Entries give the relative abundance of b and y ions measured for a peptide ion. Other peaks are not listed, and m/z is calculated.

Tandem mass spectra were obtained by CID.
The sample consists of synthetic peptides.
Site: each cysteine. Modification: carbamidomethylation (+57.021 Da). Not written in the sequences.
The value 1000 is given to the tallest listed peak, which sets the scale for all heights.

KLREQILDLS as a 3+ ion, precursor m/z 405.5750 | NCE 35
  219.134,"6" y(2)
  242.186,"2" b(2)
  264.169,"1" b(4)(2+)
  328.198,"1" b(5)(2+)
  334.161,"2" y(3)
  384.740,"66" b(6)(2+)
  441.282,"28" b(7)(2+)
  447.245,"1" y(4)
  498.795,"108" b(8)(2+)
  527.330,"1" b(4)
  543.811,"2" y(9)(2+)
  555.338,"1000" b(9)(2+)
  560.329,"1" y(5)
  655.389,"1" b(5)
  688.388,"1" y(6)
  768.473,"1" b(6)
  817.430,"1" y(7)
  881.557,"1" b(7)
  996.584,"1" b(8)

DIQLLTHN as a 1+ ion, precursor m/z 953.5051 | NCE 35
  270.120,"192" y(2)
  357.177,"709" b(3)
  371.167,"1000" y(3)
  470.261,"901" b(4)
  484.251,"500" y(4)
  583.345,"447" b(5)
  597.336,"391" y(5)
  684.393,"539" b(6)
  725.394,"173" y(6)
  821.452,"452" b(7)
  838.478,"204" y(7)

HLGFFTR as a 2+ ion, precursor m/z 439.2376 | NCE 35
  175.119,"22" y(1)
  251.150,"512" b(2)
  276.167,"6" y(2)
  308.172,"18" b(3)
  314.166,"1" y(5)(2+)
  352.182,"1" b(6)(2+)
  370.708,"1" y(6)(2+)
  423.235,"41" y(3)
  455.240,"16" b(4)
  570.303,"41" y(4)
  602.309,"12" b(5)
  627.325,"1000" y(5)
  703.356,"17" b(6)
  740.409,"260" y(6)

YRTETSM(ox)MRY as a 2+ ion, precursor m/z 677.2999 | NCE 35
  320.172,"67" b(2)
  326.158,"3" b(5)(2+)
  338.182,"33" y(2)
  352.149,"6" y(5)(2+)
  402.673,"8" y(6)(2+)
  421.219,"21" b(3)
  443.192,"4" b(7)(2+)
  467.194,"7" y(7)(2+)
  469.223,"34" y(3)
  508.712,"12" b(8)(2+)
  517.718,"4" y(8)(2+)
  550.262,"202" b(4)
  586.763,"217" b(9)(2+)
  595.768,"1000" y(9)(2+)
  616.258,"50" y(4)
  651.310,"53" b(5)
  703.290,"31" y(5)
  738.342,"27" b(6)
  804.338,"152" y(6)
  885.377,"70" b(7)
  933.380,"30" y(7)
  1016.418,"71" b(8)
  1034.428,"159" y(8)

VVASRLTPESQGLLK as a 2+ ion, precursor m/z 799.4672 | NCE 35
  260.197,"126" y(2)
  270.181,"6" b(3)
  357.213,"24" b(4)
  364.227,"8" b(7)(2+)
  373.281,"78" y(3)
  430.302,"158" y(4)
  436.248,"12" y(8)(2+)
  477.274,"12" b(9)(2+)
  513.314,"144" b(5)
  543.314,"39" y(10)(2+)
  558.361,"78" y(5)
  584.820,"133" b(11)(2+)
  613.330,"342" b(12)(2+)
  621.364,"25" y(11)(2+)
  626.398,"117" b(6)
  645.393,"442" y(6)
  664.880,"50" y(12)(2+)
  669.872,"144" b(13)(2+)
  700.399,"214" y(13)(2+)
  726.414,"219" b(14)(2+)
  727.446,"1000" b(7)
  749.933,"99" y(14)(2+)
  774.436,"54" y(7)
  824.499,"29" b(8)
  871.488,"747" y(8)
  953.541,"482" b(9)
  972.536,"110" y(9)
  1040.573,"149" b(10)
  1085.620,"145" y(10)
  1168.632,"174" b(11)
  1225.654,"238" b(12)
  1241.721,"32" y(11)
  1328.753,"5" y(12)
  1338.738,"522" b(13)
  1399.790,"38" y(13)
  1451.822,"400" b(14)

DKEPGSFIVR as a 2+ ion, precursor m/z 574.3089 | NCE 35
  175.119,"6" y(1)
  244.129,"95" b(2)
  264.127,"1" b(5)(2+)
  274.187,"15" y(2)
  311.190,"2" y(5)(2+)
  373.172,"343" b(3)
  381.177,"1" b(7)(2+)
  387.271,"19" y(3)
  388.227,"13" y(7)(2+)
  452.748,"7" y(8)(2+)
  470.225,"4" b(4)
  487.253,"1" b(9)(2+)
  516.795,"214" y(9)(2+)
  527.246,"3" b(5)
  534.340,"24" y(4)
  614.278,"5" b(6)
  621.372,"10" y(5)
  678.393,"23" y(6)
  761.346,"3" b(7)
  775.446,"1000" y(7)
  874.430,"4" b(8)
  904.489,"251" y(8)
  973.499,"11" b(9)

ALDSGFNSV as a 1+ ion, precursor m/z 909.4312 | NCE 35
  300.155,"19" b(3)
  319.161,"35" y(3)
  387.187,"33" b(4)
  444.209,"48" b(5)
  466.230,"68" y(4)
  523.251,"68" y(5)
  591.277,"550" b(6)
  610.283,"246" y(6)
  705.320,"616" b(7)
  725.310,"263" y(7)
  792.352,"1000" b(8)
  838.394,"21" y(8)

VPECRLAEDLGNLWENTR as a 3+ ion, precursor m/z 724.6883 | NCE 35
  260.130,"4" y(4)(2+)
  276.167,"22" y(2)
  326.171,"6" b(3)
  353.169,"25" y(5)(2+)
  378.197,"1" b(6)(2+)
  390.210,"91" y(3)
  409.711,"34" y(6)(2+)
  413.716,"16" b(7)(2+)
  466.733,"13" y(7)(2+)
  478.237,"48" b(8)(2+)
  486.202,"112" b(4)
  495.244,"14" y(8)(2+)
  519.252,"365" y(4)
  535.750,"253" b(9)(2+)
  551.786,"15" y(9)(2+)
  592.292,"181" b(10)(2+)
  609.299,"19" y(10)(2+)
  620.803,"78" b(11)(2+)
  642.303,"21" b(5)
  673.820,"25" y(11)(2+)
  677.825,"358" b(12)(2+)
  705.331,"1000" y(5)
  734.367,"194" b(13)(2+)
  755.387,"30" b(6)
  765.881,"10" y(13)(2+)
  818.416,"253" y(6)
  826.424,"43" b(7)
  827.406,"172" b(14)(2+)
  843.932,"8" y(14)(2+)
  891.928,"64" b(15)(2+)
  923.947,"63" y(15)(2+)
  932.458,"160" y(7)
  948.949,"27" b(16)(2+)
  955.467,"50" b(8)
  988.468,"167" y(16)(2+)
  989.480,"340" y(8)
  999.473,"33" b(17)(2+)
  1036.995,"141" y(17)(2+)
  1070.494,"87" b(9)
  1102.564,"71" y(9)
  1183.578,"70" b(10)
  1217.591,"30" y(10)
  1240.599,"39" b(11)
  1346.634,"6" y(11)
  1354.642,"26" b(12)
  1417.671,"3" y(12)
  1467.726,"12" b(13)
  1653.805,"1" b(14)

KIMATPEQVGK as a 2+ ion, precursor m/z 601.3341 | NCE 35
  204.134,"60" y(2)
  242.186,"81" b(2)
  303.203,"50" y(3)
  329.182,"9" y(6)(2+)
  373.227,"68" b(3)
  379.706,"7" y(7)(2+)
  386.207,"4" b(7)(2+)
  415.224,"6" y(8)(2+)
  431.261,"63" y(4)
  444.264,"110" b(4)
  450.236,"5" b(8)(2+)
  480.745,"15" y(9)(2+)
  528.281,"82" b(10)(2+)
  537.287,"58" y(10)(2+)
  545.312,"186" b(5)
  560.304,"18" y(5)
  642.364,"9" b(6)
  657.357,"602" y(6)
  758.404,"388" y(7)
  771.407,"66" b(7)
  829.441,"401" y(8)
  899.466,"67" b(8)
  960.482,"1000" y(9)
  998.534,"135" b(9)
  1055.555,"80" b(10)
  1073.566,"491" y(10)